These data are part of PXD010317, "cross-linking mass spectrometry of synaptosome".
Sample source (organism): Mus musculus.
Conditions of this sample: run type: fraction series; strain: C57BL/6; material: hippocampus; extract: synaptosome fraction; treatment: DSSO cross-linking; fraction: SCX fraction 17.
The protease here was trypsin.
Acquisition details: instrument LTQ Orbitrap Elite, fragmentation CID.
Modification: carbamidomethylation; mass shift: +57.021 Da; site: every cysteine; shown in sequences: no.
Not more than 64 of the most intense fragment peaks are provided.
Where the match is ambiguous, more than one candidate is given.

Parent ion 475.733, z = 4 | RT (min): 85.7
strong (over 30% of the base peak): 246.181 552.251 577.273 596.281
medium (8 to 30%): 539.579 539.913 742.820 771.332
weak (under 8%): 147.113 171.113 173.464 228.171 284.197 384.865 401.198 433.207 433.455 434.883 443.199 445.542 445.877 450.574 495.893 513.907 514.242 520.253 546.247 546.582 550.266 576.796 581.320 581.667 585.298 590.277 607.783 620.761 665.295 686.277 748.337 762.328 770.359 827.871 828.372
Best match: LGLMRDDTLHET[Formyl]EDVK [85%]
Species: Mus musculus
Observed mass: 1898.903 Da
Order taken from the database: M4-R5, T8-L9, E11-E13
Annotated peaks: y1 147.11 | y2 246.18 | y6 748.34 | y7++ 443.20 | y9++ 550.27 | y10++ 607.78 | y11++ 665.30 | y13+++ 539.58 | y14+++ 577.27 | y14++++ 433.21 | y15+++ 596.28 | b2 171.11 | b3 284.20 | b7++ 401.20 | b10++ 576.80 | b10+++ 384.87 | b13++ 770.36 | b13+++ 513.91 | b14++ 827.87 | b14+++ 552.25 | y2-H2O 228.17 | y14++++ isotope 433.46 | b13+++ isotope 514.24 | y13+++ isotope 539.91 | b14++ isotope 828.37